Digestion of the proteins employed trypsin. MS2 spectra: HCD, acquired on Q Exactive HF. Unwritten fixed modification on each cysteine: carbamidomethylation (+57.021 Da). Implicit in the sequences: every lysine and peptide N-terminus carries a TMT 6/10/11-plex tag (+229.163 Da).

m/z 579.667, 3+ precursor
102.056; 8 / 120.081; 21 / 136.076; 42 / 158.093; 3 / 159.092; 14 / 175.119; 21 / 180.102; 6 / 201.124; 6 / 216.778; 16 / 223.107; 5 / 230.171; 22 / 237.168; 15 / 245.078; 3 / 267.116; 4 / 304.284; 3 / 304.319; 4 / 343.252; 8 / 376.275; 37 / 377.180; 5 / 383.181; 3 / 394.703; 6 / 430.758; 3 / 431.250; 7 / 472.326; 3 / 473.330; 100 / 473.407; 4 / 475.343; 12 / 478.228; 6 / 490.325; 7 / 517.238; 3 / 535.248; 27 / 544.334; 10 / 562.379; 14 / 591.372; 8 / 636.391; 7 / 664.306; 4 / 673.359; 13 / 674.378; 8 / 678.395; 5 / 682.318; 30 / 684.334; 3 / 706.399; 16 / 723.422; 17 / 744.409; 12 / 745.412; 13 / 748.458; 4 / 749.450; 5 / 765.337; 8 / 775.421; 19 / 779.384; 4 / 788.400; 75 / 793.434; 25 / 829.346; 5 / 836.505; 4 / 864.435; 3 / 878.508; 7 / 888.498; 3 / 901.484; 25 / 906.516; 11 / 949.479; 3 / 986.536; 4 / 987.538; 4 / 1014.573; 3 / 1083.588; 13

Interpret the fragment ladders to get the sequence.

Precursor m/z 579.667, charge 3+, neutral mass 1735.979 Da.

From the C-terminus, the y series, with water plus one proton (19.018) as its origin:
y1 376.275: +357.257 = K(+229.16)
y2 473.330: +97.055 = P
y3 636.391: +163.061 = Y
y4 723.422: +87.031 = S
y5 836.505: +113.083 = L/I
The gap from the last y ion to the whole peptide (MH+) is 900.48, which corresponds to an unassigned stretch

b series, N-terminal end first, starting from the mass of a proton (1.007):
b2 431.250: +430.243 = a gap (could be N + S, after taking off the terminal +229.16, in either order)
b3 544.334: +113.084 = L/I
b5 788.400: +244.066 = a gap (could be D + E, in either order)
b6 901.484: +113.084 = L/I
b7 1014.573: +113.089 = L/I

Sequence with mass gaps: (430.243 Da)L(244.066 Da)LLSYPK. Leu and Ile weigh the same, so both are written L.

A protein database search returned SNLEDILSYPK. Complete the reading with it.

The gap of 430.243 is (tmt)-SN, calculated 430.238.
The gap of 244.066 is ED, calculated 244.070.
Total: 1735.976 Da calculated, 1735.979 Da from the precursor.

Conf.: very high
Peaks accounted for: {"102.056": "imm. E", "136.076": "imm. Y", "201.124": "internal-LS", "230.171": "whole tag", "237.168": "y2++", "245.078": "internal-ED", "376.275": "y1", "431.250": "b2", "473.330": "y2", "544.334": "b3", "636.391": "y3", "706.399": "y4-NH3", "723.422": "y4", "788.400": "b5", "836.505": "y5", "901.484": "b6", "1014.573": "b7", "1083.588": "b8-H2O"}